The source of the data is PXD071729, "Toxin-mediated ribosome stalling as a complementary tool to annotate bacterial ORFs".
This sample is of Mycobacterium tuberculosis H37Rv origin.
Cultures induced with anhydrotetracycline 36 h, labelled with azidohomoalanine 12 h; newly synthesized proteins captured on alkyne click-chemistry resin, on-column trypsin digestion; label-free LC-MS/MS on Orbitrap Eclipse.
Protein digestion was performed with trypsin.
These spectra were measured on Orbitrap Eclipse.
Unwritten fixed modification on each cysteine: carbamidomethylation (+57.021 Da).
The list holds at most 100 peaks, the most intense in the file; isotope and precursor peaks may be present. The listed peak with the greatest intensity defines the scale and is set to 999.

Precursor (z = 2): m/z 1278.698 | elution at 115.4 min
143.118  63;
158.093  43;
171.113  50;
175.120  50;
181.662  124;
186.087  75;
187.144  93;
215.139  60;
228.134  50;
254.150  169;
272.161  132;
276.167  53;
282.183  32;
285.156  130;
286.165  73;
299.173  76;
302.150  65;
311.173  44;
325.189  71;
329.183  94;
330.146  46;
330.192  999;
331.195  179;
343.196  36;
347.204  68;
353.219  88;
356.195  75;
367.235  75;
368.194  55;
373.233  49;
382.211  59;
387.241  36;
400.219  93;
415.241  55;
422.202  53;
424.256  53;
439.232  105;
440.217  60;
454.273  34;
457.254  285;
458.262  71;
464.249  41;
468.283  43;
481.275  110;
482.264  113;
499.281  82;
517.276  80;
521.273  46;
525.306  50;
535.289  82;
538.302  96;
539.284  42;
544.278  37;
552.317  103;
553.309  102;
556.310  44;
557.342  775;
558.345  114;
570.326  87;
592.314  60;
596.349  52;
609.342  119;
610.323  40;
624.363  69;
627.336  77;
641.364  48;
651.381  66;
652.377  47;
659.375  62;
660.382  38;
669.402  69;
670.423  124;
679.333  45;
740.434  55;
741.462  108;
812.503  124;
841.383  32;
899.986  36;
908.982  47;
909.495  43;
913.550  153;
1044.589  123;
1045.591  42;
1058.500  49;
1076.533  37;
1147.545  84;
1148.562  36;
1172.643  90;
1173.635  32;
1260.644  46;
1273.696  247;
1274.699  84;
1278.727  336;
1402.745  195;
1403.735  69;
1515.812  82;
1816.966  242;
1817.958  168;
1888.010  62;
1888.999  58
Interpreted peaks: 175.120 [y1 +R]; 276.167 [y2 +T]; 347.204 [y3 +A]; 557.342 [y5 +PL]; 670.423 [y6 +I]; 741.462 [y7 +A]; 812.503 [y8 +A]; 913.550 [y9 +T]; 1044.589 [y10 +M]; 1172.643 [y11 +Q]; 1273.696 [y12 +T]; 1402.745 [y13 +E]; 1515.812 [y14 +I]; 1816.966 [y17 +PGF]; 908.982 [y17 2+]; 1888.010 [y18 +A]; 171.113 [b2 +GI]; 272.161 [b3 +T]; 499.281 [b5 +IN]; 570.326 [b6 +A]; 669.402 [b7 +V]; 740.434 [b8 +A]; 158.093 [y1-NH3]; 899.986 [y17-H2O 2+]; 254.150 [b3-H2O]; 367.235 [b4-H2O]; 481.275 [b5-H2O]; 482.264 [b5-NH3]; 552.317 [b6-H2O]; 553.309 [b6-NH3]; 651.381 [b7-H2O]; 143.118 [a2]; 186.087 [int. NA]; 187.144 [int. IT-CO]; 215.139 [int. IT]; 228.134 [int. IN]; 282.183 [int. AIP]; 285.156 [int. NAV]; 299.173 [int. INA]; 302.150 [int. PGF]; 311.173 [int. TIN-H2O]; 325.189 [int. VAPG]; 329.183 [int. TIN]; 353.219 [int. AAIP]; 356.195 [int. NAVA]; 400.219 [int. TINA]; 544.278 [int. PGFIE]; 558.345 [y5 isotope]; 1045.591 [y10 isotope]; 1274.699 [y12 isotope]; 1817.958 [y17 isotope]; 1888.999 [y18 isotope]
Sequence: GITINAVAPGFIETQMTAAIPLATR
Confidence in the match: 99%
PTMs: none; Elemental formula: C114H190N30O34S; Explained intensity: 56%; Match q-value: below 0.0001; Protein's organism: Mycobacterium tuberculosis; Observed mass: 2555.381 Da; Stretches of unproven order: G1-I2, I4-N5, P9-F11, P21-L22